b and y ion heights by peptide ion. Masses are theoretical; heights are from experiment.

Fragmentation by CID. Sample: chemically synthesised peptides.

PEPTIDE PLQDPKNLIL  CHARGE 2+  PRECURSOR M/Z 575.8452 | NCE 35
211.144 50 b(2)
245.186 50 y(2)
339.203 150 b(3)
340.192 10 b(6)²⁺
454.230 909 b(4)
470.777 20 y(8)²⁺
510.298 999 b(9)²⁺
527.319 20 y(9)²⁺
551.282 40 b(5)
679.377 70 b(6)
697.461 260 y(6)
793.420 30 b(7)
812.488 50 y(7)
906.504 320 b(8)
940.546 70 y(8)
1019.588 100 b(9)

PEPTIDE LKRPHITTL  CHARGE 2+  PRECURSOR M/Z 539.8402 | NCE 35
233.150 110 y(2)
242.186 30 b(2)
316.703 20 b(5)²⁺
334.197 70 y(3)
373.245 120 b(6)²⁺
398.287 200 b(3)
419.251 30 y(7)²⁺
423.769 589 b(7)²⁺
447.281 40 y(4)
474.293 999 b(8)²⁺
483.298 529 y(8)²⁺
495.340 50 b(4)
632.399 150 b(5)
681.393 170 y(6)
745.483 450 b(6)
837.494 100 y(7)
846.531 90 b(7)
947.578 30 b(8)

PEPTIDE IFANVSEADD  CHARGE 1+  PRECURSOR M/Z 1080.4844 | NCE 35
446.240 50 b(4)
449.151 20 y(4)
536.183 60 y(5)
545.308 390 b(5)
632.340 90 b(6)
635.252 70 y(6)
749.295 170 y(7)
761.383 450 b(7)
820.332 290 y(8)
832.420 649 b(8)
947.447 999 b(9)

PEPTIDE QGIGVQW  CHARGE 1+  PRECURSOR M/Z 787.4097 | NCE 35
299.171 40 b(3)
333.156 210 y(2)
356.193 180 b(4)
455.261 370 b(5)
583.320 999 b(6)
659.351 170 y(6)

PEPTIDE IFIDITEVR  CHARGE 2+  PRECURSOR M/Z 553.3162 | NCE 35
175.119 20 y(1)
261.160 460 b(2)
274.187 70 y(2)
374.244 90 b(3)
403.230 100 y(3)
423.240 60 y(7)²⁺
489.271 160 b(4)
496.774 60 y(8)²⁺
504.278 320 y(4)
602.355 120 b(5)
617.362 130 y(5)
703.403 40 b(6)
732.389 460 y(6)
832.445 40 b(7)
845.473 999 y(7)
931.513 20 b(8)
992.541 50 y(8)

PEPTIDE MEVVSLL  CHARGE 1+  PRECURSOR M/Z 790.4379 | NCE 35
261.090 40 b(2)
360.159 150 b(3)
431.286 120 y(4)
459.227 160 b(4)
530.355 70 y(5)
546.259 150 b(5)
659.397 999 y(6)

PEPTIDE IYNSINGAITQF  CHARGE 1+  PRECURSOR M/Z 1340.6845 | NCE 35
395.193 30 y(3)
478.230 30 b(4)
508.277 30 y(4)
579.314 10 y(5)
591.314 50 b(5)
636.335 110 y(6)
705.357 120 b(6)
750.378 320 y(7)
762.378 40 b(7)
833.415 340 b(8)
863.462 100 y(8)
946.499 689 b(9)
950.494 120 y(9)
1047.547 300 b(10)
1064.537 220 y(10)
1175.605 999 b(11)
1227.600 30 y(11)

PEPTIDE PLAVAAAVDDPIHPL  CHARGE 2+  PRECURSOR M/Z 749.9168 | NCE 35
211.144 10 b(2)
229.155 80 y(2)
282.181 180 b(3)
366.214 140 y(3)
381.250 280 b(4)
452.287 310 b(5)
453.240 60 y(8)²⁺
479.298 30 y(4)
488.759 10 y(9)²⁺
523.324 490 b(6)
524.277 80 y(10)²⁺
576.350 999 y(5)
594.361 669 b(7)
609.330 10 y(12)²⁺
635.843 320 b(13)²⁺
644.848 20 y(13)²⁺
684.370 210 b(14)²⁺
691.377 519 y(6)
693.429 679 b(8)
701.390 10 y(14)²⁺
806.404 889 y(7)
808.456 440 b(9)
905.473 829 y(8)
923.483 889 b(10)
976.510 789 y(9)
1047.547 639 y(10)
1118.584 649 y(11)
1133.620 200 b(12)
1217.652 150 y(12)
1270.679 330 b(13)
1288.690 150 y(13)

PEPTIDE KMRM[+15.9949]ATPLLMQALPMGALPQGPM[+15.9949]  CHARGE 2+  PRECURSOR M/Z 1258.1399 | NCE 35
545.239 649 y(5)
658.323 50 y(6)
917.422 50 y(9)
945.501 100 b(8)
986.024 100 b(18)²⁺
1014.475 849 y(10)
1058.585 100 b(9)
1098.580 200 b(20)²⁺
1127.091 150 b(21)²⁺
1127.559 150 y(11)
1128.572 50 y(21)²⁺
1175.617 150 b(22)²⁺
1189.625 150 b(10)
1194.092 949 y(22)²⁺
1198.596 50 y(12)
1317.684 100 b(11)
1326.654 50 y(13)
1388.721 150 b(12)
1457.695 50 y(14)
1501.805 999 b(13)
1729.898 100 b(15)
1780.916 100 y(17)
1857.957 100 b(17)
1971.041 599 b(18)

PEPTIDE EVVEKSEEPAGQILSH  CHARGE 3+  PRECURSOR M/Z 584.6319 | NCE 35
229.118 90 b(2)
235.142 10 y(4)²⁺
243.109 50 y(2)
299.171 40 y(5)²⁺
328.187 90 b(3)
336.682 20 b(6)²⁺
356.193 140 y(3)
401.203 20 b(7)²⁺
411.727 999 y(8)²⁺
457.229 50 b(4)
465.724 30 b(8)²⁺
469.277 230 y(4)
476.248 30 y(9)²⁺
514.251 50 b(9)²⁺
540.770 440 y(10)²⁺
549.769 90 b(10)²⁺
578.280 130 b(11)²⁺
597.336 70 y(5)
642.309 70 b(12)²⁺
648.333 90 y(12)²⁺
654.357 270 y(6)
672.356 30 b(6)
698.851 60 b(13)²⁺
712.854 150 y(13)²⁺
725.394 90 y(7)
755.393 80 b(14)²⁺
762.389 260 y(14)²⁺
798.909 20 b(15)²⁺
801.399 60 b(7)
811.923 200 y(15)²⁺
822.447 180 y(8)
930.441 40 b(8)
951.489 10 y(9)
1080.532 40 y(10)

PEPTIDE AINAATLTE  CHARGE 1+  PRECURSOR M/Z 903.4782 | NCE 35
299.171 13 b(3)
370.208 27 b(4)
441.246 93 b(5)
463.240 27 y(4)
542.293 306 b(6)
605.314 40 y(6)
655.377 999 b(7)
719.357 67 y(7)
756.425 786 b(8)
832.441 27 y(8)

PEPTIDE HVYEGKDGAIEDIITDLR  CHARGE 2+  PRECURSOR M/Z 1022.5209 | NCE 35
288.203 140 y(2)
400.198 53 b(3)
403.230 53 y(3)
479.225 18 b(9)²⁺
504.278 88 y(4)
529.241 175 b(4)
544.303 35 y(9)²⁺
586.262 105 b(5)
600.288 18 b(11)²⁺
608.333 35 y(11)²⁺
617.362 175 y(5)
657.802 35 b(12)²⁺
665.846 35 y(12)²⁺
714.357 193 b(6)
729.894 35 y(13)²⁺
730.446 473 y(6)
758.404 105 y(14)²⁺
770.886 18 b(14)²⁺
821.410 18 b(15)²⁺
822.926 35 y(15)²⁺
829.384 245 b(7)
845.473 245 y(7)
878.923 35 b(16)²⁺
886.405 105 b(8)
904.457 736 y(16)²⁺
935.465 35 b(17)²⁺
953.991 280 y(17)²⁺
957.442 263 b(9)
974.515 350 y(8)
1070.526 245 b(10)
1087.599 245 y(9)
1158.636 140 y(10)
1199.569 140 b(11)
1215.658 999 y(11)
1314.596 298 b(12)
1330.685 648 y(12)
1427.680 105 b(13)
1458.780 193 y(13)
1515.801 386 y(14)
1540.764 123 b(14)
1641.812 18 b(15)
1644.844 140 y(15)
1756.839 473 b(16)
1807.907 421 y(16)
1869.923 53 b(17)

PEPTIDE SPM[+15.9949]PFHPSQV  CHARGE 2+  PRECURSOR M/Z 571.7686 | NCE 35
185.092 40 b(2)
246.145 80 y(2)
332.127 50 b(3)
333.177 40 y(3)
357.157 20 b(6)²⁺
357.682 30 y(6)²⁺
405.684 10 b(7)²⁺
406.208 10 y(7)²⁺
429.180 20 b(4)
430.230 699 y(4)
449.200 40 b(8)²⁺
479.726 729 y(8)²⁺
513.229 340 b(9)²⁺
528.253 440 y(9)²⁺
576.249 60 b(5)
713.308 659 b(6)
714.357 230 y(6)
810.360 20 b(7)
811.410 999 y(7)
897.392 110 b(8)
958.445 170 y(8)
1025.451 20 b(9)

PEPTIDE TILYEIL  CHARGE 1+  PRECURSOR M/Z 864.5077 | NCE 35
328.223 39 b(3)
491.286 65 b(4)
537.292 78 y(4)
620.329 415 b(5)
650.376 117 y(5)
733.413 999 b(6)